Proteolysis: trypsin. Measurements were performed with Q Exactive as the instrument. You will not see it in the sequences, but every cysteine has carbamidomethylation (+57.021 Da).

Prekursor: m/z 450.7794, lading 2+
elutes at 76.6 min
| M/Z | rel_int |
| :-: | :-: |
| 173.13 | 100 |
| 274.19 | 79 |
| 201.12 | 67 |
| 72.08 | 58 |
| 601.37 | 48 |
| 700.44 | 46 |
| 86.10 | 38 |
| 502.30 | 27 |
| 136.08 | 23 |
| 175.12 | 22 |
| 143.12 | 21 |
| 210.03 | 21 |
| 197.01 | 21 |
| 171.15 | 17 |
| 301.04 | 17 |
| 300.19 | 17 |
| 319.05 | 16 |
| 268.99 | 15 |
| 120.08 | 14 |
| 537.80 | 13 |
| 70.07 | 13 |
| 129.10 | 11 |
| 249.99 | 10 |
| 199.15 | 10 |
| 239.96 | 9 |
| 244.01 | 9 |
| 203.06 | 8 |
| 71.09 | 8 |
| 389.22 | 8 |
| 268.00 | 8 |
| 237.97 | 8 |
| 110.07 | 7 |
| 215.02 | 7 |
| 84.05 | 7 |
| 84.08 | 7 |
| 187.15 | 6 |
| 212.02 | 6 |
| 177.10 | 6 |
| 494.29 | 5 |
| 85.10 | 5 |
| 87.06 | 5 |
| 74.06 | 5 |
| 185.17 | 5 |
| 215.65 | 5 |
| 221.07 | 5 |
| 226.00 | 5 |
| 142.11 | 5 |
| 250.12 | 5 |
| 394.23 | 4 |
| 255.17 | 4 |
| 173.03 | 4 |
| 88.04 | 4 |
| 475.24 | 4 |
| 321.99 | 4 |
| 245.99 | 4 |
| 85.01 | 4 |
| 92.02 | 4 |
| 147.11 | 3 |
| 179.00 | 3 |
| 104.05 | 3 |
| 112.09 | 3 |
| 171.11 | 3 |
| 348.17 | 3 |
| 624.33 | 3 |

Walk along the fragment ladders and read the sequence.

The precursor at m/z 450.7794 with charge 2+ has a neutral mass of 899.544 Da.

Start at 19.018 (water plus a proton) and follow the y series from the C-terminus:
y1 175.12: +156.10 = R
y2 274.19: +99.07 = V
y3 389.22: +115.03 = D
y4 502.30: +113.08 = L/I
y5 601.37: +99.07 = V
y6 700.44: +99.07 = V
Last y ion to MH+: 200.11 = tentatively L/I + S, or T + V, order unknown

b series, read from the N-terminus, beginning at a proton (1.007):
b2 201.12: +200.11 = tentatively L/I + S, or T + V, order unknown
b3 300.19: +99.07 = V

So far the sequence reads {200.11}VVLDVR, with masses in place of the unread parts. Each L may be isoleucine.

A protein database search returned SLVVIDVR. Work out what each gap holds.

200.11 = SL (calculated 200.116)
Its calculated mass is 899.544 Da, and the precursor gives 899.544.

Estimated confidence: almost certain
Explained peaks: 72.08 -> imm(V), 86.10 -> imm(L/I), 88.04 -> imm(D), 112.09 -> imm(R-NH3), 171.15 -> internal VV-CO, 173.13 -> a2, 175.12 -> y1, 199.15 -> internal VV, 201.12 -> b2, 274.19 -> y2, 300.19 -> b3, 389.22 -> y3, 502.30 -> y4, 601.37 -> y5, 700.44 -> y6